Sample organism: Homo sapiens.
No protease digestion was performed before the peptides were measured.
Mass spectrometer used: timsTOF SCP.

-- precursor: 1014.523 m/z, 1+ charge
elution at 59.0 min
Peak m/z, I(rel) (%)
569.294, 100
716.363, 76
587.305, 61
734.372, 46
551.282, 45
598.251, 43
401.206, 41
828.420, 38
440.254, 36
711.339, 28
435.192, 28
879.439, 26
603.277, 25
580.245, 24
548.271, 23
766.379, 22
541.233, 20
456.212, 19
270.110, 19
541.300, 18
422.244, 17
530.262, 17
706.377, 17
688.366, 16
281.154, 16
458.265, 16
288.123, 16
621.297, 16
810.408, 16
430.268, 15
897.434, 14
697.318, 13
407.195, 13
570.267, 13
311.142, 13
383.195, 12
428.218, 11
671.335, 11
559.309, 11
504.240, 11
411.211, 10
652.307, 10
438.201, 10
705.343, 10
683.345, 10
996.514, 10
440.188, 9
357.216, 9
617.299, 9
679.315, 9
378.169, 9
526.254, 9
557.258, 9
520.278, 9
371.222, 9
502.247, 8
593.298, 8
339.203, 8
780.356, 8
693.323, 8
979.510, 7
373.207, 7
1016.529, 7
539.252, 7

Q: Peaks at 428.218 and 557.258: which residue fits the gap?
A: The distance between the peaks is 129.040, which fits the residue mass of glutamate (E), 129.043.

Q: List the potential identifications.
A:
1. SVIGTEFYV - confident, 98%

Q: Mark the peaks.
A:
281.154	y2
428.218	y3
557.258	y4
828.420	y7
357.216	b4
458.265	b5
587.305	b6
734.372	b7
897.434	b8
539.252	y4-H2O
697.318	y6-H2O
810.408	y7-H2O
339.203	b4-H2O
440.254	b5-H2O
569.294	b6-H2O
716.363	b7-H2O
879.439	b8-H2O
430.268	a5
559.309	a6
706.377	a7
996.514	prec-H2O
270.110	internal-GTE-H2O
288.123	internal-GTE
311.142	internal-FY
378.169	internal-TEF
401.206	internal-IGTE
435.192	internal-GTEF
440.188	internal-EFY
541.233	internal-TEFY

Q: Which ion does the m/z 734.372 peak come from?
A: You are looking at b7 at m/z 734.372, which corresponds to the first 7 residues (SVIGTEF), charge 1+.

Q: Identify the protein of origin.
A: Acyl-CoA dehydrogenase family member 11 (ACAD11, Q709F0), residues 112 to 120.

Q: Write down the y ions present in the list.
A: y2, y3, y4 and y7.